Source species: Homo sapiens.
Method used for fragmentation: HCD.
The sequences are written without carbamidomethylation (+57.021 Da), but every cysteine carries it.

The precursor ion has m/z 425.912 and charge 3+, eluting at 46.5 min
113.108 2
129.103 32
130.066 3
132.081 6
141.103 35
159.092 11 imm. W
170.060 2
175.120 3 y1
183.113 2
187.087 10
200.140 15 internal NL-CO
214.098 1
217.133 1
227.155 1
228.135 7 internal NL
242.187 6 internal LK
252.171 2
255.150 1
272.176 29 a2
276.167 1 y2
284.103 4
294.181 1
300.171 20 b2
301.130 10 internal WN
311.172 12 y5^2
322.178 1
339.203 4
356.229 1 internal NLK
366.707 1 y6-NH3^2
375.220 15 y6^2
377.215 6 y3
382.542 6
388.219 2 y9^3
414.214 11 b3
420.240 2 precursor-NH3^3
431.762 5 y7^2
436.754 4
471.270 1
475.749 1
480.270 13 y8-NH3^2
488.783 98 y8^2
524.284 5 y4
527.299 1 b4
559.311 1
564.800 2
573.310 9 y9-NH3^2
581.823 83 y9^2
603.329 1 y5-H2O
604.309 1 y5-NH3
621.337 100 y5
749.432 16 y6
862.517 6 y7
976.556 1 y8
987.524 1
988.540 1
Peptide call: LWNLKPFTTR [high]
Formula: C61H94N16O14; Theoretical neutral mass: 1274.7135 Da; Bonds covered: 9 of 9; Protein match: Signal transducer and activator of transcription 5A (STAT5A, P42229); Position in protein: 640-649; Species: Homo sapiens; Neutral mass: 1274.714 Da